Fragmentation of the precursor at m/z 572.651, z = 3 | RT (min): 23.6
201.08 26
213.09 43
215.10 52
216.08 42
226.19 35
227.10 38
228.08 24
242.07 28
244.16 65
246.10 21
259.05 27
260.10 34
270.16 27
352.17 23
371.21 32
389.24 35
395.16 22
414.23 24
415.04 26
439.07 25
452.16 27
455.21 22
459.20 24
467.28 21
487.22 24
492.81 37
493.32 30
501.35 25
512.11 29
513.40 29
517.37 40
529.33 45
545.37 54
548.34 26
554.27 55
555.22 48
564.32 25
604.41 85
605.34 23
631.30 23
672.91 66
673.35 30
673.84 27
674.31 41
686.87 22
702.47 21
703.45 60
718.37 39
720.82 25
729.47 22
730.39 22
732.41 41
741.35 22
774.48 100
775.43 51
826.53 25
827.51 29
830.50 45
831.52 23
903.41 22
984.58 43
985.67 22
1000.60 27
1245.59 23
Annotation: 389.24 [y3 +LTR]; 517.37 [y4 +K]; 604.41 [y5 +S]; 703.45 [y6 +V]; 352.17 [y6^2+]; 774.48 [y7 +A]; 984.58 [y9 +PL]; 492.81 [y9^2+]; 501.35 [y13^3+]; 215.10 [b2 +VD]; 732.41 [b6]; 720.82 [b13^2+]; 415.04 [y11^3+ or b7^2+]; 605.34 [y5 isotope]; 775.43 [y7 isotope]; 985.67 [y9 isotope]
Best match: VDMKEEPLAVSKLTR - secure
Mods: none
Formula: C74H130N20O24S
Share of listed intensity explained: 31%
Cleavages seen: 8 of 14
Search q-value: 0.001
Source protein: Proliferation marker protein Ki-67 (MKI67, P46013)
Measured neutral mass: 1714.931 Da
Residues whose order the peaks leave open: V1-D2, M3-E6, P7-L8, T14-R15

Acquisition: The specimen is from Homo sapiens. Recorded for this sample: strain: HEK293A; material: cells; genotype: co-transfected NTD-RRP1B and CTD-PP1g split TurboID; treatment: biotin labeling; time: 4 h biotin labeling; extract: streptavidin affinity purification, on-bead digestion. Protein cleavage by trypsin. Tandem mass spectra were obtained on LTQ Orbitrap by means of HCD fragmentation. MS2 resolution: low (0.5 m/z tolerance).